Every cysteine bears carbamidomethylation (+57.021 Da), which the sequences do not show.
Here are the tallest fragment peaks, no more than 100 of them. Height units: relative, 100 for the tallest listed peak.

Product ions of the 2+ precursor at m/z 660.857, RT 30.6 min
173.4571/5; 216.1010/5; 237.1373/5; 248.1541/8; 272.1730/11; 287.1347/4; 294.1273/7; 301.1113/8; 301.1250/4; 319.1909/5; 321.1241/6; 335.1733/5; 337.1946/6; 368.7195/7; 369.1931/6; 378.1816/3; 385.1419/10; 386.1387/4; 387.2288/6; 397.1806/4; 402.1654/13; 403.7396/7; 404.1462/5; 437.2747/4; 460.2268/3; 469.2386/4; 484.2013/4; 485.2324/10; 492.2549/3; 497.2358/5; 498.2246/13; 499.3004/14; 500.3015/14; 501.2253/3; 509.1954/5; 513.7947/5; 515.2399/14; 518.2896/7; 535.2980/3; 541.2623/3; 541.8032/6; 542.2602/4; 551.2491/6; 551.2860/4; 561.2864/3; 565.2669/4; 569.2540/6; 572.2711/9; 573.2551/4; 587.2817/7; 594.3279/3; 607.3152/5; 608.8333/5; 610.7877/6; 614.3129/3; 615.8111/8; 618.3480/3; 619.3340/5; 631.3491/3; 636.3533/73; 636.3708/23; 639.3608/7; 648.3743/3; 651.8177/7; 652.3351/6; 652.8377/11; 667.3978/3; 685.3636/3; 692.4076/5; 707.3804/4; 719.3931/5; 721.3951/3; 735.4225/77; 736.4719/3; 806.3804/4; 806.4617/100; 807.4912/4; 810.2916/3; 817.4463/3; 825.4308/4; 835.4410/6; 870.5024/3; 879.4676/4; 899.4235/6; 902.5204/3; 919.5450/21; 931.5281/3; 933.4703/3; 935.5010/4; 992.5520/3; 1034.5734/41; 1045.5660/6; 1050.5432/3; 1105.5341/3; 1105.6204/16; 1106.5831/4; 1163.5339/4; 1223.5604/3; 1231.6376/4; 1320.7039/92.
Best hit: TNADIAVHINPR (high)
Modified residues: none
Monoisotopic mass: 1319.6946 Da
Backbone bonds with an ion: 9 of 11
Protein: Galectin (LOC116041161, A0A8C9Z7T9)
Precursor neutral mass: 1319.699 Da
Assignments: [(806.46, "y7"), (1320.70, "prec"), (735.42, "y6"), (636.35, "y5"), (1034.57, "y9"), (919.55, "y8"), (1105.62, "y10"), (515.24, "b5"), (499.30, "y4"), (402.17, "b4"), (498.22, "b5-NH3"), (272.17, "y2"), (385.14, "b4-NH3"), (403.74, "y7 2+"), (369.19, "y3-NH3"), (569.25, "b6-NH3"), (652.34, "prec-NH3 2+"), (497.24, "b5-H2O"), (619.33, "y5-NH3"), (237.14, "int(VH)"), (216.10, "b2"), (935.50, "b9"), (287.13, "b3"), (685.36, "b7"), (902.52, "y8-NH3")]

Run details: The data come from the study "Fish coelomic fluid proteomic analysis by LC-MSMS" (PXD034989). Digest: trypsin. Tandem mass spectra were obtained on timsTOF Pro.